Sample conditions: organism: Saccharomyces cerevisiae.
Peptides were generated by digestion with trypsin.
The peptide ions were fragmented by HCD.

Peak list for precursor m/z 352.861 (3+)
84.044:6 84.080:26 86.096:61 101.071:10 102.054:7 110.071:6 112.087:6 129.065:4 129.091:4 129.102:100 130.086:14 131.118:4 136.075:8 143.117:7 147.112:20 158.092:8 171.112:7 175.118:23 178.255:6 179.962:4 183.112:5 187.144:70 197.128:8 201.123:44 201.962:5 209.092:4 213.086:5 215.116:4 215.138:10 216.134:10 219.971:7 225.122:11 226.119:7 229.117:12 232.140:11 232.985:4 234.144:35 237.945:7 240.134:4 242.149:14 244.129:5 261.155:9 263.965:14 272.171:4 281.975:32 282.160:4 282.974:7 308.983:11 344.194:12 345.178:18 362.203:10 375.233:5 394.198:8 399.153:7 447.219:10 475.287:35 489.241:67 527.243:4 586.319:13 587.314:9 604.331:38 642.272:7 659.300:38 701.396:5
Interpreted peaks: 147.11 -> y1+, 261.16 -> y2+, 447.22 -> y4+, 659.30 -> y6+, 394.20 -> y7++, 171.11 -> b2+, 129.10 -> y1-H2O+, 130.09 -> y1-NH3+, 244.13 -> y2-NH3+, 642.27 -> y6-NH3+, 143.12 -> a2+, 84.04 -> Imm-E-H2O, 84.08 -> Imm-K-NH3, 86.10 -> Imm-L/I, 102.05 -> Imm-E
Suggested sequence: IGVKPN(deam)GENK
Confidence: highly likely
Cleavages seen: 6 of 9; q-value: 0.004